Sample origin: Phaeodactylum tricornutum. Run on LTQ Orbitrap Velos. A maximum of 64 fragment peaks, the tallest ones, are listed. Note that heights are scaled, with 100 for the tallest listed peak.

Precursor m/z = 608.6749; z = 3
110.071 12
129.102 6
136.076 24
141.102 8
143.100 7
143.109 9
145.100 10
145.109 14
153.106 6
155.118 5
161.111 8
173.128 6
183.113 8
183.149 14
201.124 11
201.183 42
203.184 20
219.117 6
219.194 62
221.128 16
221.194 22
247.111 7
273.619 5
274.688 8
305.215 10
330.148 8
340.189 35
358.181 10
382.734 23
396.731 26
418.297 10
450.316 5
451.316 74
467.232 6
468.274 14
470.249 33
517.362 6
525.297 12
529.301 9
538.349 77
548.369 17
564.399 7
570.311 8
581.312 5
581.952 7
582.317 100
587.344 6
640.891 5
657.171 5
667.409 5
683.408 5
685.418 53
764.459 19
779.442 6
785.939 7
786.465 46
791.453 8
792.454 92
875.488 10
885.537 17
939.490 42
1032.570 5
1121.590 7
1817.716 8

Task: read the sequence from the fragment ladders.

The precursor's neutral mass is 1823.003 Da, given m/z 608.6749 and charge 3+.

The y series is read from the C-terminus and starts from water plus a proton (19.018):
y1 451.316: +432.298 = K(+304.21)
y2 538.349: +87.033 = S
y3 685.418: +147.069 = F
y4 786.465: +101.047 = T
y5 885.537: +99.072 = V
y6 1032.570: +147.033 = M(+15.99)
From the final y ion to the full peptide (MH+): 791.44 = an open gap

b series, read from the N-terminus, beginning at a proton (1.007):
b1 468.274: +467.267 = Y with the terminal +304.21
b2 525.297: +57.023 = G
b3 582.317: +57.020 = G
b5 792.454: +210.137 = a gap that could be L/I + P
b6 939.490: +147.036 = M(+15.99)

Result: (itraq8)-YGG<210.137>M(ox)VTFSK(itraq8), incomplete where a mass is shown.

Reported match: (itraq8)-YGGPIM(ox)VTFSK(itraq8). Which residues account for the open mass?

210.137 Da is PI, whose residues add up to 210.137.
Whole peptide: calculated 1823.011 Da, measured 1823.003.

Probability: 0.99
Annotation:
* 451.316 = y1 +K(itraq8)
* 538.349 = y2 +S
* 685.418 = y3 +F
* 786.465 = y4 +T
* 885.537 = y5 +V
* 1032.570 = y6 +M(ox)
* 468.274 = b1 +(itraq8)-Y
* 525.297 = b2 +G
* 582.317 = b3 +G
* 792.454 = b5 +PI
* 939.490 = b6 +M(ox)
* 667.409 = y3-H2O
* 875.488 = b6-CH4SO
* 1121.590 = b8-H2O
* 764.459 = a5
* 587.344 = prec-CH4SO 3+
* 173.128 = internal-VT-CO
* 183.113 = internal-VT-H2O
* 201.124 = internal-VT
* 219.117 = internal-M(ox)V-CO
* 247.111 = internal-M(ox)V
* 358.181 = internal-PIM(ox)
* 136.076 = Imm-Y
* 305.215 = intact tag